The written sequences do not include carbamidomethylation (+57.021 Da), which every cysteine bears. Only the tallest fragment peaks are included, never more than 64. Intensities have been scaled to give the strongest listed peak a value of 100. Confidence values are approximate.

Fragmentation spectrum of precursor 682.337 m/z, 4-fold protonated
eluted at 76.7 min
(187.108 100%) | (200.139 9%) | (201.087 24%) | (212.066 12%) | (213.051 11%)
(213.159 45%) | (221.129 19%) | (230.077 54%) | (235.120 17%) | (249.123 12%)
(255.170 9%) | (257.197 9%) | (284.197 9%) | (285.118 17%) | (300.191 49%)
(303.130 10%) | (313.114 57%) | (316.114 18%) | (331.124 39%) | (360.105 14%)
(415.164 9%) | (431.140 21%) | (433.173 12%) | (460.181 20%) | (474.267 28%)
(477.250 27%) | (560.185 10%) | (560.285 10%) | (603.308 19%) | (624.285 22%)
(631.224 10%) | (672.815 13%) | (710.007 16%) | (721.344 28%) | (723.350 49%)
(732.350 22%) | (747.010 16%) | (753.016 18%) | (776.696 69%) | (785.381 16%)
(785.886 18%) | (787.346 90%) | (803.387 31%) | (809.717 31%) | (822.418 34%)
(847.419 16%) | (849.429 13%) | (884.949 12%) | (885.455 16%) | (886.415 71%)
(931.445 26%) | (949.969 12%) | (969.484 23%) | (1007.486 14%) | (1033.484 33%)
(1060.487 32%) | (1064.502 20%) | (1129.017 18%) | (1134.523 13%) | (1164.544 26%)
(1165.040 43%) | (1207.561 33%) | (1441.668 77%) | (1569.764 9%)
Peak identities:
y4: 474.27
y5: 603.31
y6: 732.35
y7: 803.39
y8: 931.45
y9: 1060.49
y10: 1207.56
y11^2+: 672.82
y12: 1441.67
y12^2+: 721.34
y13: 1569.76
y13^2+: 785.38
y14^2+: 849.43
y15^2+: 884.95
y18^2+: 1064.50
y18^3+: 710.01
y19^2+: 1129.02
y19^3+: 753.02
y20^2+: 1164.54
y20^3+: 776.70
y21^3+: 809.72
y22^3+: 847.42
b2: 187.11
b3: 300.19
int. AK: 200.14
int. AE: 201.09
int. VL: 213.16
int. PH: 235.12
int. KK: 257.20
int. LVA: 284.20
int. AED: 316.11
int. EDD: 360.11
int. AEDD: 431.14
y13^2+ M+1: 785.89
y15^2+ M+1: 885.46
y20^2+ M+1: 1165.04
Interpretation: SVLVAEDDEAKKPHFEQAEEGLER
Match probability: 0.99
Monoisotopic mass: 2725.3195 Da; Matched intensity: 57%; Bond coverage: 17 of 23; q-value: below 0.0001; Order not fixed by the main ion series: S1-V2, D7-E9, G21-R24

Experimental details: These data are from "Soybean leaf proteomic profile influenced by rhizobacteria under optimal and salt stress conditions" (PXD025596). Sample organism: Glycine max. The sample: material: leaf; setting: growth chamber, vermiculite; time: 28 days after planting. Protein cleavage by trypsin. The data come from Q Exactive HF.